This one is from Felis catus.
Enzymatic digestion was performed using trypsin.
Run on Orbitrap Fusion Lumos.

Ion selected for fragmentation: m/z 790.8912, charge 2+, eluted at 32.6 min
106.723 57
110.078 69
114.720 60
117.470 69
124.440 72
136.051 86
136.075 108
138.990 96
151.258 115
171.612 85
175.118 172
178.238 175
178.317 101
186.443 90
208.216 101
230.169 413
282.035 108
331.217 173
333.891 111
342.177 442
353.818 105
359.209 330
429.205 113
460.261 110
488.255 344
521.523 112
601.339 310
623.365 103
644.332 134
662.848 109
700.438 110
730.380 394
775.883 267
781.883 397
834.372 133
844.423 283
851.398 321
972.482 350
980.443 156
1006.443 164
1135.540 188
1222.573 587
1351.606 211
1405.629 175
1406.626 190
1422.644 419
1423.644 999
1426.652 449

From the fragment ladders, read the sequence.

Neutral precursor mass: 1579.768 Da, from m/z 790.8912 at charge 2+.

The y series goes from the C-terminus, and its starting value is water plus a proton (19.018):
y1 175.118: +156.100 = R
y ion 851.398: +676.280 = a gap of unknown composition
y ion 980.443: +129.045 = E
Gap from the last y ion to MH+: 600.33 = a gap of unknown composition

b fragments, read from the N-terminus, starting with one proton (1.007):
b1 359.209: +358.202 = E with the terminal +229.16
b2 488.255: +129.046 = E
b3 601.339: +113.084 = L/I
b4 730.380: +129.041 = E
b5 844.423: +114.043 = N
b6 972.482: +128.059 = Q
b7 1135.540: +163.058 = Y
b8 1222.573: +87.033 = S
From the final b ion to the full peptide (MH+, water subtracted): 340.19 = a gap of unknown composition

Joining the ladders at b 1222.573 and y 175.118: 184.09 = possibly P + S

So far the sequence reads [+229.1629]-EELENQYS[184.09]R, with masses in place of the unread parts. L = Leu or Ile.

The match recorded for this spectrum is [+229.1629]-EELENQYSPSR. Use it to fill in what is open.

The gap of 184.09 is PS, calculated 184.085.
Whole peptide: calculated 1579.768 Da, measured 1579.768.

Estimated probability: 99%
Fragment matches: 1222.57 b8+, 342.18 y3-NH3+, 230.17 cleaved tag, 781.88 p-H2O++, 730.38 b4+, 972.48 b6+, 488.26 b2+, 359.21 b1+, 851.40 y7+, 601.34 b3+, 844.42 b5+, 1135.54 b7+, 331.22 a1+, 175.12 y1+, 980.44 y8+, 834.37 y7-NH3+, 429.21 y4-NH3+, 460.26 a2+, 136.08 imm. Y